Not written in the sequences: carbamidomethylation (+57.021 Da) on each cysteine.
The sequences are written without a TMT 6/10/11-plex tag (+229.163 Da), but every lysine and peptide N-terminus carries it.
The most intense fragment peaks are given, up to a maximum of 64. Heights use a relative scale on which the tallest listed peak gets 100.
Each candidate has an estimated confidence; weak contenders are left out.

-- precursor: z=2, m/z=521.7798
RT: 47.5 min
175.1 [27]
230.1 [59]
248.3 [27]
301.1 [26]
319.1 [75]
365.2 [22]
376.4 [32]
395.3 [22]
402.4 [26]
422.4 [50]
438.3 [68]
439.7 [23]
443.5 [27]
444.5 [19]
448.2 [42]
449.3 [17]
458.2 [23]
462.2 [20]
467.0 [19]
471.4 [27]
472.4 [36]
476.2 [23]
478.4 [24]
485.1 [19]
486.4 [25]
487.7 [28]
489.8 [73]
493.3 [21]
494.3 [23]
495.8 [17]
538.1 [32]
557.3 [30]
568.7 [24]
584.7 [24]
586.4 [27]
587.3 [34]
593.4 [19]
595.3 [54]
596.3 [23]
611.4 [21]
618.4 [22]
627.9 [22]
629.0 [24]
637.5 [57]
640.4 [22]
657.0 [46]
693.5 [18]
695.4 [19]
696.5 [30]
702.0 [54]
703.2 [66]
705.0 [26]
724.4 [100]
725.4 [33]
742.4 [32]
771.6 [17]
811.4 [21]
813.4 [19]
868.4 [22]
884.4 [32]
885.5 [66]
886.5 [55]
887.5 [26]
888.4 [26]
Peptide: AFFESGR (98%)
Monoisotopic mass: 1041.5446 Da; Species: Pelagomonas calceolata; Precursor neutral mass: 1041.545 Da; Order not shown by the fragments: F2-E4
Ion assignments:
* 175.1 = y1
* 301.1 = b1 or y3-H2O
* 319.1 = y3
* 448.2 = y4 or b2
* 595.3 = y5 or b3
* 724.4 = b4
* 725.4 = b4 isotope
* 742.4 = y6
* 811.4 = b5
* 868.4 = b6

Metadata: The sample under study is from Pelagomonas calceolata. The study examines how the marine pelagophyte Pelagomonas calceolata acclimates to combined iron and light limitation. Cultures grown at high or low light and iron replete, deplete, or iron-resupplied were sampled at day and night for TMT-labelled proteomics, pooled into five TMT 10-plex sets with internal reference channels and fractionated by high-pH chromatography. Recorded for this sample: strain: CCMP1756; material: cells; medium: Aquil synthetic seawater; mixed conditions: iron replete, deplete and resupply at high and low light, day and night, plus pooled reference; fraction: 3. Cleavage enzyme: trypsin. Tandem mass spectra were obtained on LTQ Orbitrap Velos by means of CID fragmentation. Fragment masses are of low resolution, good to about 0.5 m/z.